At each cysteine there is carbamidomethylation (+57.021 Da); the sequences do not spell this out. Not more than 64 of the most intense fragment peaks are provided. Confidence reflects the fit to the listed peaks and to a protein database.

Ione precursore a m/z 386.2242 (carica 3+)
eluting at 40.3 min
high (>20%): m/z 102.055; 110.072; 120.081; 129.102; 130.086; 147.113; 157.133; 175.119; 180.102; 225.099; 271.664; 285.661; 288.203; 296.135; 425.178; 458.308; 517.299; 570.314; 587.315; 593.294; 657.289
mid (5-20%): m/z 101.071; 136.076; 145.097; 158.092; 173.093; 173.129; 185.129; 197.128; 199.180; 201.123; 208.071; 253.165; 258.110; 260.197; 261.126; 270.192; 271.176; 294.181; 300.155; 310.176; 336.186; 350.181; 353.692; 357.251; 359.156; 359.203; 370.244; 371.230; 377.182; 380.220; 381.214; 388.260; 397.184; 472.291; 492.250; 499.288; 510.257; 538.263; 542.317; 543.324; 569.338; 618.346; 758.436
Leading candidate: IRYHEAVLR
Confidence: high
Mods: none
Theoretical neutral mass: 1155.6513 Da
Matched intensity: 28%
From protein: Kynurenine 3-monooxygenase (Kmo, Q91WN4)
Location: 406-414
Organism: Mus musculus
Neutral mass: 1155.651 Da
Order taken from the database: I1-R2, Y3-H4, A6-V7
Annotated peaks:
102.055,E immonium
110.072,H immonium
136.076,Y immonium
158.092,y1-NH3
175.119,y1
253.165,b2-NH3
270.192,b2
271.176,y2-NH3
285.661,b4++
288.203,y2
294.181,y5++
300.155,int. EAV
350.181,b5++
370.244,y3-NH3
380.220,precursor-H2O+++
458.308,y4
542.317,a4
569.338,y5-H2O
570.314,b4
Probably co-isolated: SHAELTEQIK (3+), giving y1 147.113, b2 225.099, y2 260.197, b3 296.135, b4 425.178, y4 517.299, b5 538.263, y5 618.346

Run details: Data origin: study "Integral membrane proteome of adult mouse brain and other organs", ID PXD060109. The sample under study is from Mus musculus. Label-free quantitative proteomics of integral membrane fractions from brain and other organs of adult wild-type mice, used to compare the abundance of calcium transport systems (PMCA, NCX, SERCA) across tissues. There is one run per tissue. Recorded for this sample: genotype: wild type; material: kidney; extract: integral membrane fraction (carbonate-extracted); time: adult. Digestion: trypsin.